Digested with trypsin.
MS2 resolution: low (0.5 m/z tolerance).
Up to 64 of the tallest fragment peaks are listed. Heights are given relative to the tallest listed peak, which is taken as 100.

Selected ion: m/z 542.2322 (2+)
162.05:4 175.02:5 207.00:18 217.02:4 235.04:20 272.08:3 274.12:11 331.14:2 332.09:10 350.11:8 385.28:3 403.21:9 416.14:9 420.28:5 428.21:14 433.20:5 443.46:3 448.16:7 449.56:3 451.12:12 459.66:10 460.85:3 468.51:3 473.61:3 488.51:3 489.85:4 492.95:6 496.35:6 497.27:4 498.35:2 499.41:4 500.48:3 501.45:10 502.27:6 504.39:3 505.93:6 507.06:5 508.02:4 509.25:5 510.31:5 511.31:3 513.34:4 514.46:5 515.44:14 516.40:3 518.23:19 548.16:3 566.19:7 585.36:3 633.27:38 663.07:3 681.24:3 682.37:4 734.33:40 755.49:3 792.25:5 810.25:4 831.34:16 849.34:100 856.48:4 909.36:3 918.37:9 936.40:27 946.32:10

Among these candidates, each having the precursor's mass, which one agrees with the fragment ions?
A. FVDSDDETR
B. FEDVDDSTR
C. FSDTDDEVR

C
Count the b and y ions that match: 5 for A, 4 for B and 16 for C.

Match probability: 99%
Fragment assignments: {"175.02": "y1", "274.12": "y2", "403.21": "y3", "518.23": "y4", "633.27": "y5", "734.33": "y6", "849.34": "y7", "936.40": "y8", "235.04": "b2", "350.11": "b3", "451.12": "b4", "566.19": "b5", "681.24": "b6", "810.25": "b7", "909.36": "b8", "385.28": "y3-18", "831.34": "y7-18", "416.14": "y7-18^2+", "918.37": "y8-18", "459.66": "y8-18^2+", "217.02": "b2-18", "332.09": "b3-18", "433.20": "b4-18", "548.16": "b5-18", "792.25": "b7-18", "207.00": "a2"}